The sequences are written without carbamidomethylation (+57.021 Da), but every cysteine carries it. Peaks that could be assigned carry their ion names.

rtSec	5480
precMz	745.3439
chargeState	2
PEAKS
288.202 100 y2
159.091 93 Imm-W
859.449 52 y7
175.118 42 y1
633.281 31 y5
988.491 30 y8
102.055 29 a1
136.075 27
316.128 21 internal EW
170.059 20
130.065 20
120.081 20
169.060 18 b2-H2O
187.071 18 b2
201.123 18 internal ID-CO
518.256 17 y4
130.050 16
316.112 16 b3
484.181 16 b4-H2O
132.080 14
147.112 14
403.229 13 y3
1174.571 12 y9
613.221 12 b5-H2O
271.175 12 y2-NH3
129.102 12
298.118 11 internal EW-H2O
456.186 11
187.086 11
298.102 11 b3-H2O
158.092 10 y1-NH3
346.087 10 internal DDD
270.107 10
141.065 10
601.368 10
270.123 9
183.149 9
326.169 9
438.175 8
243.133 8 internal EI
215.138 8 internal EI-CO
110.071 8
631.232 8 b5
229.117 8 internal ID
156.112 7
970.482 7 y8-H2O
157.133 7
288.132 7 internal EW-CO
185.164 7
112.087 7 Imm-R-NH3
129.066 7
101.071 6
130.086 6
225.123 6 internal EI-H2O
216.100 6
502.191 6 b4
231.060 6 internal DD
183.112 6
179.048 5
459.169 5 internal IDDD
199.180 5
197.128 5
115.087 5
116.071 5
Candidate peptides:
1) EGEWEIIDDDLR (prob. 0.99)
Calculated mass: 1488.6733 Da | Explained intensity: 68% | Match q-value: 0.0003

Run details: Derived from Brugia malayi. Worm lysis in SDS/DTT, FASP trypsin digestion, optional Fbs1-GYR N-glycopeptide enrichment, PNGase F deglycosylation in 18O water; nanoLC C18 (Aurora 25 cm) 180 min gradient, Q Exactive, top-10 stepped-energy HCD, technical triplicates. Enzyme: trypsin. MS2 spectra: HCD, acquired on Q Exactive.